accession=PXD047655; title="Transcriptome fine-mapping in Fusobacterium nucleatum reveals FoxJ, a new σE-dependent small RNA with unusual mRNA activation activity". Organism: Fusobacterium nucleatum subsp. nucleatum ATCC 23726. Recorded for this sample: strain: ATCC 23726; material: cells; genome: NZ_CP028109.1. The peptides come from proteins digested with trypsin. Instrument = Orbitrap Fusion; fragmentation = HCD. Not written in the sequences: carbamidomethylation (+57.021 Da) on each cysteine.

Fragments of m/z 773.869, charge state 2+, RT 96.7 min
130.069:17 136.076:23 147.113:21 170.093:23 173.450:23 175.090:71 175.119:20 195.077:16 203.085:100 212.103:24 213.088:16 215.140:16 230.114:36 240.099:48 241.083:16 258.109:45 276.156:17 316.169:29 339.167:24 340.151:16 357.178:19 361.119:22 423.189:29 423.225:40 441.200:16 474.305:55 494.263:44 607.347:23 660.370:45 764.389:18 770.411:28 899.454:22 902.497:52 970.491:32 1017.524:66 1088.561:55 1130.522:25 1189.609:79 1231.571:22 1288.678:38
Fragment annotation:
y1 +K	147.11
y2 +E	276.16
y3 +F	423.23
y4 +A	494.26
y5 +L	607.35
y6 +Y	770.41
y7 +E	899.45
y8 +A	970.49
y9 +C	1130.52
y10 +T	1231.57
b2 +MA	203.09
b3 +L	316.17
a2	175.09
CAE internal	361.12
imm. Y	136.08
Top hit: MALTCAEYLAFEK [99%]
Monoisotopic mass: 1545.7207 Da
Matched intensity: 39%
Bond coverage: 11 of 12
Species: Fusobacterium nucleatum
Residues whose order the peaks leave open: M1-A2
Likely also present: QEVTADEIADIVSR [z=2] - y1 175.12, b2 258.11, b3 357.18, y4 474.31, y6 660.37, y8 902.50, y9 1017.52, y10 1088.56, y11 1189.61, y12 1288.68